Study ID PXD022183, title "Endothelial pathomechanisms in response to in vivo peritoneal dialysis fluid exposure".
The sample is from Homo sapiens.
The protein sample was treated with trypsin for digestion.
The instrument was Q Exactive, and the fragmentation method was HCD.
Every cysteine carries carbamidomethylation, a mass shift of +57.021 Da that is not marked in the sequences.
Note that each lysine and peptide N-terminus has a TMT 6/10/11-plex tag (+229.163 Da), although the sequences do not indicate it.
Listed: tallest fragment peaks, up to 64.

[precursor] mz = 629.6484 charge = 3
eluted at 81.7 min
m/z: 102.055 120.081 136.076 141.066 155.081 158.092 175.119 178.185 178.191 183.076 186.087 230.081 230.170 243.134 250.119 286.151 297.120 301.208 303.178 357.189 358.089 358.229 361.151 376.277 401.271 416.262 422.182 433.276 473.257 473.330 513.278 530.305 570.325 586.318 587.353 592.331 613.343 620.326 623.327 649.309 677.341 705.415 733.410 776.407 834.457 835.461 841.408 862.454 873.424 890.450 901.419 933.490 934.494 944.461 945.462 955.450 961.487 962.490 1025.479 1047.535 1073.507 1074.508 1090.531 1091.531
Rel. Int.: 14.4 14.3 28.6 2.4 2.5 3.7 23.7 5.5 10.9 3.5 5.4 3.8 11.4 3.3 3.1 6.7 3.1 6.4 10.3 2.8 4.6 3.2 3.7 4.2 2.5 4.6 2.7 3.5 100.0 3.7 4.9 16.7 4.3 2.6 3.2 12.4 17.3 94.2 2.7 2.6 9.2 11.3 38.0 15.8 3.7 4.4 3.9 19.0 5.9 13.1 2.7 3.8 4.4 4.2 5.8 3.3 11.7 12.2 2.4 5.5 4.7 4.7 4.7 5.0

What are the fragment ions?
immonium E 102.055 | immonium F 120.081 | immonium Y 136.076 | y1-17 158.092 | y1 175.119 | int AN 186.087 | intact tag 230.170 | int LE 243.134 | y2-17 286.151 | b1 301.208 | y2 303.178 | b2 358.229 | y3 416.262 | b3 473.257 | y4-17 513.278 | y4 530.305 | a4 592.331 | y5-64 613.343 | b4 620.326 | y5 677.341 | a5 705.415 | b5 733.410 | y6-64 776.407 | a6 834.457 | b6 862.454 | y7-64 890.450 | b7 933.490 | b7 isotope 934.494 | y8-64 961.487 | y8-64 isotope 962.490 | y8 1025.479 | b8 1047.535 | y9-64 1090.531 | y9-64 isotope 1091.531

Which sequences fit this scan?
AGDFLEANYM(ox)NLQR, 0.99

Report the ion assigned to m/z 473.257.
m/z: 473.257 | Ion: b3 | Description: the first 3 residues (AGD), charge 1+

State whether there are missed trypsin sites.
No site was missed.